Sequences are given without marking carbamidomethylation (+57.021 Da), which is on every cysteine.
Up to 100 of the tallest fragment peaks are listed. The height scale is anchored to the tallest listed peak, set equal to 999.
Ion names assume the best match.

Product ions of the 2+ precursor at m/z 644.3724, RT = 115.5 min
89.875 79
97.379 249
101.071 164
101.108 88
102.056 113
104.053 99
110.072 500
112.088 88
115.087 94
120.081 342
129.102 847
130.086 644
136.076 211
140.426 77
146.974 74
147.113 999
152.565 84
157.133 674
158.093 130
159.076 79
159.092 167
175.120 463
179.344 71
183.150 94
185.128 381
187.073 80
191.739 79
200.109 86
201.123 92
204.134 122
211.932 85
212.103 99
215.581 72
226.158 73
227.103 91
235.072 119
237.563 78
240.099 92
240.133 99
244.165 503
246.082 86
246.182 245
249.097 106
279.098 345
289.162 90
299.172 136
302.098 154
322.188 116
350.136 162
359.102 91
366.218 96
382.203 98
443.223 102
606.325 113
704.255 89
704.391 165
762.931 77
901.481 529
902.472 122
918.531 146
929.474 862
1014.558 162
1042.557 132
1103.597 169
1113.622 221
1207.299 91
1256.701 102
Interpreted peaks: y1 +K at 147.113 | y2 +V at 246.182 | y6 at 704.391 | y8 +LT at 918.531 | y10 +GQ at 1103.597 | b2 +AL at 185.128 | b9 at 929.474 | b10 +I at 1042.557 | y1-H2O at 129.102 | y1-NH3 at 130.086 | a2 at 157.133 | a9 at 901.481 | a10 at 1014.558 | int(LGQ) at 299.172 | imm(Q) at 101.071 | imm(K) at 101.108
Best match: ALGQLTPPEIVK, carrying a sodium ion in place of a proton (+21.982 Da) at an undetermined site
Match confidence: fairly high
Taxon: Chlamydomonas reinhardtii; Neutral mass: 1286.730 Da

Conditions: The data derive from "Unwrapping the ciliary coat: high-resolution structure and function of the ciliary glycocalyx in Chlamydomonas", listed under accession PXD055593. The origin of the sample is Chlamydomonas reinhardtii. Experimental condition: strain: M32; genotype: wild type; material: isolated cilia. Enzymatic digestion was performed using trypsin. The instrument was Q Exactive HF, and the fragmentation method was HCD.